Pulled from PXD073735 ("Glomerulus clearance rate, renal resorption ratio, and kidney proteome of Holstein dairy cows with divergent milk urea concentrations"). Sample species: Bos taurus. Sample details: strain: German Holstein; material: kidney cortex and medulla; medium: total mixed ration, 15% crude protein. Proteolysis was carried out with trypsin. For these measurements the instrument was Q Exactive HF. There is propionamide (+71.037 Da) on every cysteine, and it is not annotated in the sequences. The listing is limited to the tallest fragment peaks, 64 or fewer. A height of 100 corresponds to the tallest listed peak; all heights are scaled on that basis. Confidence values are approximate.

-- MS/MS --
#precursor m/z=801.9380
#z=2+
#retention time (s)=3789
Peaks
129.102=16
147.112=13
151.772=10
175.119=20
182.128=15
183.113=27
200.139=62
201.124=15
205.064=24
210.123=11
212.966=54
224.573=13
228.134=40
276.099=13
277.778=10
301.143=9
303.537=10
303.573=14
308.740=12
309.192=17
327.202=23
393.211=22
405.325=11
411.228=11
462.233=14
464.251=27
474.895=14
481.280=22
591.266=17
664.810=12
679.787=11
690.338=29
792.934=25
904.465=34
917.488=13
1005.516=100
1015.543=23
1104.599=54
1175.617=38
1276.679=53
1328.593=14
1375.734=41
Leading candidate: QVVTAVTTLVEASER
Assignment confidence: confident
Other possibilities: -
Modified residues: none | Explained intensity: 67% | Backbone bonds with an ion: 10 of 14 | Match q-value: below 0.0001 | Source protein: Epiplakin 1 (EPPK1, A0A3Q1LMV9) | Residues: 1499-1513
Assignments:
- 175.12: y1
- 183.11: int VT-H2O
- 200.14: a2
- 201.12: int VT
- 210.12: b2-H2O
- 228.13: b2
- 309.19: b3-H2O
- 327.20: b3
- 393.21: y7-H2O^2+
- 411.23: b4-NH3
- 462.23: y4
- 481.28: b5-H2O
- 591.27: y5
- 690.34: y6
- 792.93: prec-H2O^2+
- 904.47: y8
- 1005.52: y9
- 1104.60: y10
- 1175.62: y11
- 1276.68: y12
- 1375.73: y13